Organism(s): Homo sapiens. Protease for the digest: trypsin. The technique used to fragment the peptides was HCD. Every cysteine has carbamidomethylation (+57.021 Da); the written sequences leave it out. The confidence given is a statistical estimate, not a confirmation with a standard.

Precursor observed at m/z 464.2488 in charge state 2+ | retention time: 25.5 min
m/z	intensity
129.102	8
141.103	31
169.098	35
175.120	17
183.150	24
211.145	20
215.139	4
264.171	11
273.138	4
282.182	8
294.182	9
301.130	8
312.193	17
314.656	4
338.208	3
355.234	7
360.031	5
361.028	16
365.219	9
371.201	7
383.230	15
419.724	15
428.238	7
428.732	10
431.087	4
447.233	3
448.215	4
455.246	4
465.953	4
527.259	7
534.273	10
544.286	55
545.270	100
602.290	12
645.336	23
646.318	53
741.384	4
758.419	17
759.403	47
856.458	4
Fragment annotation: 545.270 -> y5, 646.318 -> y6, 759.403 -> y7, 169.098 -> b2, 141.103 -> a2, 183.150 -> int PL-CO, 211.145 -> int PL, 175.120 -> y1, 312.193 -> int PLT, 383.230 -> b4, 419.724 -> y8-H2O^2+, 264.171 -> b3-H2O, 428.732 -> y8^2+, 365.219 -> b4-H2O, 294.182 -> int PLT-H2O, 282.182 -> b3, 527.259 -> y5-H2O, 371.201 -> y7-H2O^2+, 355.234 -> a4, 273.138 -> y5^2+, 314.656 -> y6-H2O^2+, 856.458 -> y8, 215.139 -> int LT, 455.246 -> precursor-H2O^2+, 448.215 -> y4, 741.384 -> y7-H2O
Hits:
  APLTPTGN(deam)R, 99%
Modifications: deamidation on N8
Monoisotopic mass: 926.4821 Da
Cleavages seen: 6 of 8
Protein match: Transcription factor 19 (TCF19, Q9Y242)
Residues: 260-268
Precursor neutral mass: 926.483 Da